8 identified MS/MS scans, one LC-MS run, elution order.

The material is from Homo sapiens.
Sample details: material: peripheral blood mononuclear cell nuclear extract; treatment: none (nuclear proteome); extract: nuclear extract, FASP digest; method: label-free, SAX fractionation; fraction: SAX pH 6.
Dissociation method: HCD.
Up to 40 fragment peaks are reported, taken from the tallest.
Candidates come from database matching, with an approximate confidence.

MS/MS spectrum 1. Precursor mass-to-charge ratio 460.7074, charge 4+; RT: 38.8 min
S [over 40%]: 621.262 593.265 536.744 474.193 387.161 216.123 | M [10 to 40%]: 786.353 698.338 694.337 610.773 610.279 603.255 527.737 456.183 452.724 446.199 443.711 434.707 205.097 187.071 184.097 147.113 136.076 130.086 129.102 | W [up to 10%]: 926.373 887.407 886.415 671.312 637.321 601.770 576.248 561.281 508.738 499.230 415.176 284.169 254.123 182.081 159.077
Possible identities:
1) RDDSFFGETSHNYHK (99%)
Formula: C80H110N24O27 | Backbone bonds with an ion: 9 of 14 | Stretches of unproven order: R1-D3, G7-E8, T9-S10, N12-Y13
What each peak is:
y1 147.113
y2 284.169
y4 561.281
y5 698.338
y7 886.415
y7²⁺ 443.711
y9²⁺ 536.744
y10²⁺ 610.279
b3 387.161
b4 474.193
b5 621.262
y1-H2O 129.102
y1-NH3 130.086
y7-H2O²⁺ 434.707
y8-H2O²⁺ 499.230
y9-H2O²⁺ 527.737
y10-NH3²⁺ 601.770
b2-H2O 254.123
b4-H2O 456.183
b5-H2O 603.255
a4 446.199
a5 593.265
GE-CO internal 159.077
GE internal 187.071
FG internal 205.097
immonium Y 136.076

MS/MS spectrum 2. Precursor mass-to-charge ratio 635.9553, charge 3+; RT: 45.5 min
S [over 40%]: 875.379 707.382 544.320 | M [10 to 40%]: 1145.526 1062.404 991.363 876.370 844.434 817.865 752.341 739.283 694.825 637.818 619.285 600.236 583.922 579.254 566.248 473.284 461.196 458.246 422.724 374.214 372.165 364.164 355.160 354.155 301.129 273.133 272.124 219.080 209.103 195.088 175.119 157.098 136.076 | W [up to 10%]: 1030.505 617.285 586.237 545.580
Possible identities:
1) GVDMDDKDDAHYAVQAR (90%)
Formula: C78H120N24O30S | Backbone bonds with an ion: 13 of 16 | Stretches of unproven order: G1-V2, D6-K7, Q15-A16
What each peak is:
y1 175.119
y3 374.214
y4 473.284
y5 544.320
y6 707.382
y7 844.434
y7²⁺ 422.724
y8²⁺ 458.246
y9 1030.505
y10 1145.526
y12²⁺ 694.825
y13²⁺ 752.341
y14²⁺ 817.865
y14³⁺ 545.580
y15²⁺ 875.379
y15³⁺ 583.922
b2 157.098
b3 272.124
b9 991.363
b10 1062.404
b11²⁺ 600.236
AH internal 209.103
HY-CO internal 273.133
HY internal 301.129
AHY internal 372.165
immonium Y 136.076

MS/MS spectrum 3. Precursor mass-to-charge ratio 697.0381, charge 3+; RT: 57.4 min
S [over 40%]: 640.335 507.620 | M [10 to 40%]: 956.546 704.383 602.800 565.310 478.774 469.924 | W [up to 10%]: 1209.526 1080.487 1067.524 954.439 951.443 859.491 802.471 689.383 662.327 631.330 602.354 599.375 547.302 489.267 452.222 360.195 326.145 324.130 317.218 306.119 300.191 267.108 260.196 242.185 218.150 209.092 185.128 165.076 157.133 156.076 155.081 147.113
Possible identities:
1) [Carbamyl]-YHPKIKGEHPGLSIGDVAK (90%)
Formula: C94H149N27O27 | Backbone bonds with an ion: 12 of 18 | Stretches of unproven order: Y1-I5, G7-E8, G15-D16
What each peak is:
y1 147.113
y2 218.150
y3 317.218
y5 489.267
y6 602.354
y7 689.383
y8 802.471
y9 859.491
y10 956.546
y10²⁺ 478.774
y11²⁺ 547.302
y13²⁺ 640.335
y14²⁺ 704.383
y3-NH3 300.191
y13-H2O²⁺ 631.330
PG internal 155.081
KI internal 242.185
EH internal 267.108
GEH-H2O internal 306.119
GEH internal 324.130
KGEH internal 452.222

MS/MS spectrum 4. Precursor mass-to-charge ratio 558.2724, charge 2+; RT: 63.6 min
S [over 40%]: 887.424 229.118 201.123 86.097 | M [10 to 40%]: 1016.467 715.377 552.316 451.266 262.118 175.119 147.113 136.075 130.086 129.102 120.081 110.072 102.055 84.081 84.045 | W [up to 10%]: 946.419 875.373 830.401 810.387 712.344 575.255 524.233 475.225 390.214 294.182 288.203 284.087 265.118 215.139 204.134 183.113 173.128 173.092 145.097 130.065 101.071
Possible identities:
1) VEGDYTYLR (99%)
Formula: C50H74N12O17 | Backbone bonds with an ion: 8 of 8 | Stretches of unproven order: none
What each peak is:
y1 175.119
y2 288.203
y3 451.266
y4 552.316
y5 715.377
y6 830.401
y7 887.424
y8 1016.467
b2 229.118
a2 201.123
YT internal 265.118
immonium E-H2O 84.045
immonium L/I 86.097
immonium E 102.055
immonium Y 136.075

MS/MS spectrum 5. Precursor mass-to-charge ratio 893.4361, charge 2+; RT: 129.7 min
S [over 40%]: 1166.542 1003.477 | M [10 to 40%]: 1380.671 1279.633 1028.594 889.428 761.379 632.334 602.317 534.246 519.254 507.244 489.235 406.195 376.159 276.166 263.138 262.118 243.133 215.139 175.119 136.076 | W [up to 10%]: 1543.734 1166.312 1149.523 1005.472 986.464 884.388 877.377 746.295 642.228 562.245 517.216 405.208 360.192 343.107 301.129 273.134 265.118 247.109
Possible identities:
1) LEYTIYNQELNETR (99%)
Formula: C78H120N20O28 | Backbone bonds with an ion: 12 of 13 | Stretches of unproven order: L1-E2
What each peak is:
y1 175.119
y2 276.166
y3 405.208
y4 519.254
y5 632.334
y6 761.379
y7 889.428
y8 1003.477
y9 1166.542
y10 1279.633
y11 1380.671
y12 1543.734
b2 243.133
b3 406.195
b4 507.244
y9-NH3 1149.523
b4-H2O 489.235
b5-H2O 602.317
a2 215.139
YT-H2O internal 247.109
YT internal 265.118
immonium Y 136.076

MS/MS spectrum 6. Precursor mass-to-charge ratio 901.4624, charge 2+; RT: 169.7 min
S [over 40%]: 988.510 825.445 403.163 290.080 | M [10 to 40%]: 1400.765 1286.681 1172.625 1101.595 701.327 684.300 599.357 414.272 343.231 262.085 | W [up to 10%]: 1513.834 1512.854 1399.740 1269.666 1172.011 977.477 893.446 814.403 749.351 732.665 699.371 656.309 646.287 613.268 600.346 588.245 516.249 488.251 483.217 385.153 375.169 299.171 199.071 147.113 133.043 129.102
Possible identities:
1) C[Carbamidomethyl]ELINALYPEGQAPVK (99%)
Formula: C80H128N20O25S | Backbone bonds with an ion: 11 of 15 | Stretches of unproven order: C1-E2, P9-E10, G11-Q12, P14-V15
What each peak is:
y1 147.113
y3 343.231
y4 414.272
y6 599.357
y8 825.445
y9 988.510
y10 1101.595
y11 1172.625
y12 1286.681
y13 1399.740
y14 1512.854
b2 290.080
b3 403.163
b4 516.249
b6 701.327
b7 814.403
b8 977.477
y1-H2O 129.102
b3-H2O 385.153
b5-NH3 613.268
b6-NH3 684.300
a1 133.043
a2 262.085
a3 375.169
a4 488.251
INA internal 299.171
PEGQA internal 483.217

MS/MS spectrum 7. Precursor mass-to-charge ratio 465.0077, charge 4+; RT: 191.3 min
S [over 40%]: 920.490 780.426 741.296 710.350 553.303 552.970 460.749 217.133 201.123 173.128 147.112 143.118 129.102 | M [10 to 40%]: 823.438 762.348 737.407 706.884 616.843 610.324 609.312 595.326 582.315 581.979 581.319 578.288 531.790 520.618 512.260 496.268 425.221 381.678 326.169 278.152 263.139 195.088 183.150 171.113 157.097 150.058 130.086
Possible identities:
1) ISPFGHGLKPLDVAFMK (99%)
Formula: C88H137N21O21S | Backbone bonds with an ion: 11 of 16 | Stretches of unproven order: G5-K9, V13-A14
What each peak is:
y1 147.112
y2 278.152
y3 425.221
y5 595.326
y6 710.350
y7 823.438
y8 920.490
y8²⁺ 460.749
y13²⁺ 706.884
y14²⁺ 780.426
y14³⁺ 520.618
y15³⁺ 552.970
y16³⁺ 581.979
b2 201.123
y1-H2O 129.102
y1-NH3 130.086
a2 173.128
GL-CO internal 143.118
GL internal 171.113
GH internal 195.088
PLD internal 326.169
PFGHGL internal 609.312
y15³⁺ M+1 553.303
y16³⁺ M+1 582.315

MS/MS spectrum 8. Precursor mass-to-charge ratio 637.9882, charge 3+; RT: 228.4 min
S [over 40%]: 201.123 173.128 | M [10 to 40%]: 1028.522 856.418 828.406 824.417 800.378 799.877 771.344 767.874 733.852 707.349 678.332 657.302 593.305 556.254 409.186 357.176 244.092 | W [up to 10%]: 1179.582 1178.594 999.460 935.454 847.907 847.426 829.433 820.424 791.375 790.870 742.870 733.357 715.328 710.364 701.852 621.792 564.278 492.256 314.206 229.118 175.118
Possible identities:
1) SLLDQLDKDINTFSM[Oxidation]R (99%)
Formula: C81H134N22O29S | Backbone bonds with an ion: 12 of 15 | Stretches of unproven order: S1-L2, D4-Q5, S14-M15
What each peak is:
y1 175.118
y3 409.186
y4 556.254
y5 657.302
y6 771.344
y8 999.460
y9²⁺ 564.278
y10²⁺ 621.792
y11²⁺ 678.332
y13²⁺ 799.877
y14²⁺ 856.418
b2 201.123
b3 314.206
b9 1028.522
y4-CH4SO 492.256
y5-CH4SO 593.305
y6-CH4SO 707.349
y7-CH4SO 820.424
y8-CH4SO 935.454
y12-H2O²⁺ 733.357
y12-NH3²⁺ 733.852
y13-CH4SO²⁺ 767.874
y13-H2O²⁺ 790.870
y14-CH4SO²⁺ 824.417
y14-NH3²⁺ 847.907
a2 173.128
LD internal 229.118
DQ internal 244.092
LDQ internal 357.176
y13-H2O²⁺ M+1 791.375
y13²⁺ M+1 800.378